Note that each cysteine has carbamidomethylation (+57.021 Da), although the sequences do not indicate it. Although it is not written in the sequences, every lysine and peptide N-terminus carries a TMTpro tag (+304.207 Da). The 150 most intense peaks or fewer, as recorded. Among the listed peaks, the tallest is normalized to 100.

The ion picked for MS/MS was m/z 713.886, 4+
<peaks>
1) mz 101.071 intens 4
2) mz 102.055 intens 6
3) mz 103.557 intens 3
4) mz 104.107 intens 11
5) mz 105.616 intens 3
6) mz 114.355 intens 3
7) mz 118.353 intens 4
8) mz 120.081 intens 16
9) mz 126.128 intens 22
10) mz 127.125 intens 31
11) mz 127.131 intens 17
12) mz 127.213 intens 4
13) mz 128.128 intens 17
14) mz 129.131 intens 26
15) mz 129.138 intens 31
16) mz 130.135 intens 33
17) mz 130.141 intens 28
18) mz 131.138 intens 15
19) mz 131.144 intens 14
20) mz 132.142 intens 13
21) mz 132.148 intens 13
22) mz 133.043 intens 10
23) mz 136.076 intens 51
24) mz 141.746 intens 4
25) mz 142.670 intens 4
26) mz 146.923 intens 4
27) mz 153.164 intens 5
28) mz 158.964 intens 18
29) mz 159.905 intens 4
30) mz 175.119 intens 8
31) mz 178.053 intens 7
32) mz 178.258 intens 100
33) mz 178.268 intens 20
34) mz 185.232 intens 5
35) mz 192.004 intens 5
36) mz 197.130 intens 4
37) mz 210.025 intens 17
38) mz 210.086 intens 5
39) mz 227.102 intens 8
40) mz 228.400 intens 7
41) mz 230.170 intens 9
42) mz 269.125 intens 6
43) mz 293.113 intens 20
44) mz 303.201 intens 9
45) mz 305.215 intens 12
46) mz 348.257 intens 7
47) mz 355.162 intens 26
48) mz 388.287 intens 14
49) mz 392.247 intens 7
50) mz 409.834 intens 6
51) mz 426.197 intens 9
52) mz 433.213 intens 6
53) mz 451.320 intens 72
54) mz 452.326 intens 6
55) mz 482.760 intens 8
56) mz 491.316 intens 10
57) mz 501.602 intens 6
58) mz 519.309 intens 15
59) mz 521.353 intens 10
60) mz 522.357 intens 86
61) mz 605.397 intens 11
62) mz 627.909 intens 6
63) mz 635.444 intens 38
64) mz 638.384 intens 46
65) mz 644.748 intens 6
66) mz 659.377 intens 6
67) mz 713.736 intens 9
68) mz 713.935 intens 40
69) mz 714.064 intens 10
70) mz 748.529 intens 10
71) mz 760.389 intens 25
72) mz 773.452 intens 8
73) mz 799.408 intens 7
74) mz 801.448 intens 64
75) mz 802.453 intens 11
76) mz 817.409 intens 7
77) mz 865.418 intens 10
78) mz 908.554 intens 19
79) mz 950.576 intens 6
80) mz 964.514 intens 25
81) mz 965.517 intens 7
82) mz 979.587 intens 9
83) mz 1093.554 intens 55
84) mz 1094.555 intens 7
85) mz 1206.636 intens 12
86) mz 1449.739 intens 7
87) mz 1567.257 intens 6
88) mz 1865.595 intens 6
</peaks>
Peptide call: SVFYYEIQNAPEQACLLAK (confident)
Modifications: only the fixed ones
Share of listed intensity explained: 65%
Bonds covered: 13 of 18
Source protein: 14-3-3 protein eta (Ywhah, P68510)
Residues: 180-198
Observed mass: 2851.515 Da
Specificity: one end was not made by the enzyme
Order not fixed by the main ion series: Q8-Q13
What each peak is:
451.320 y1 +K
522.357 y2 +A
635.444 y3 +L
748.529 y4 +L
908.554 y5 +C
979.587 y6 +A
392.247 b1 +S
491.316 b2 +V
638.384 b3 +F
801.448 b4 +Y
964.514 b5 +Y
1093.554 b6 +E
1206.636 b7 +I
773.452 a4
227.102 PE internal
293.113 YE internal
355.162 PEQ internal
426.197 APEQ internal
101.071 imm Q
102.055 imm E
120.081 imm F
133.043 imm C(cam)
136.076 imm Y
305.215 cleaved tag
126.128 reporter
127.125 reporter
127.131 reporter
128.128 reporter
129.131 reporter
129.138 reporter
130.135 reporter
130.141 reporter
131.138 reporter
131.144 reporter
132.142 reporter
132.148 reporter
452.326 y1 13C
802.453 b4 13C
965.517 b5 13C
1094.555 b6 13C

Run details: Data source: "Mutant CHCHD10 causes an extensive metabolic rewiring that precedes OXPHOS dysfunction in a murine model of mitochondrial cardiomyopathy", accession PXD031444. The sample material stems from Mus musculus. Experimental condition: material: heart. Protein digestion was performed with trypsin. The mass spectrometer used was Orbitrap Fusion Lumos, with HCD as the fragmentation method.